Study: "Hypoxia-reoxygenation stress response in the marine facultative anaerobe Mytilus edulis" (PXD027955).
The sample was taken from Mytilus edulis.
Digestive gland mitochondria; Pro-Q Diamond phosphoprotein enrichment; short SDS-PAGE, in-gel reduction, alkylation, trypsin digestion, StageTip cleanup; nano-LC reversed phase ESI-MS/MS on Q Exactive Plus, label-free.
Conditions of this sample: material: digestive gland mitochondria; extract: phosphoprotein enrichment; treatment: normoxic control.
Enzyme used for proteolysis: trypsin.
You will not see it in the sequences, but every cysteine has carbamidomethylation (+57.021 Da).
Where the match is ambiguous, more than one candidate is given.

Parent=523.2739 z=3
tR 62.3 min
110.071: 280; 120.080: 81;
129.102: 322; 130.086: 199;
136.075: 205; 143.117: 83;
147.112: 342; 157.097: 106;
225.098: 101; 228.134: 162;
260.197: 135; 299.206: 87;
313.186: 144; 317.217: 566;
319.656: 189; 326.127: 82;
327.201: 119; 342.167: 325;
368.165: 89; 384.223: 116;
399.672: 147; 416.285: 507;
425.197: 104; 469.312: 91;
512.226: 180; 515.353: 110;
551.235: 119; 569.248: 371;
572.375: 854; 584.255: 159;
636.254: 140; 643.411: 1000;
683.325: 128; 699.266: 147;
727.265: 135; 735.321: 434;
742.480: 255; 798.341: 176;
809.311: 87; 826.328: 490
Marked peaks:
643.41 → y7
572.38 → y6
317.22 → y3
416.29 → y4
826.33 → b8
569.25 → b6
147.11 → y1
129.10 → a2
110.07 → imm(H)
742.48 → y8
130.09 → y1-NH3
512.23 → b5
798.34 → a8
228.13 → int. VAG
313.19 → int. GVVG
260.20 → y2
551.24 → b6-H2O
327.20 → int. VAGV
515.35 → y5
157.10 → b2
425.20 → b4
225.10 → int. HS
299.21 → y3-H2O
326.13 → int. GMH
Top candidate: VGMHSGPCVAGVVGLK
Chance of being right: 99%
Close rivals: none
Formula: C67H114N20O19S2
Theoretical neutral mass: 1566.8011 Da
Share of listed intensity explained: 73%
Cleavages seen: 12 of 15
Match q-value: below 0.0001
From protein: Guanylate cyclase (MEDL_20073, A0A8S3RGD5)
Residues: 1533-1548
Organism: Mytilus edulis
Residues the ladder does not order: V1-G2, M3-H4, P7-C8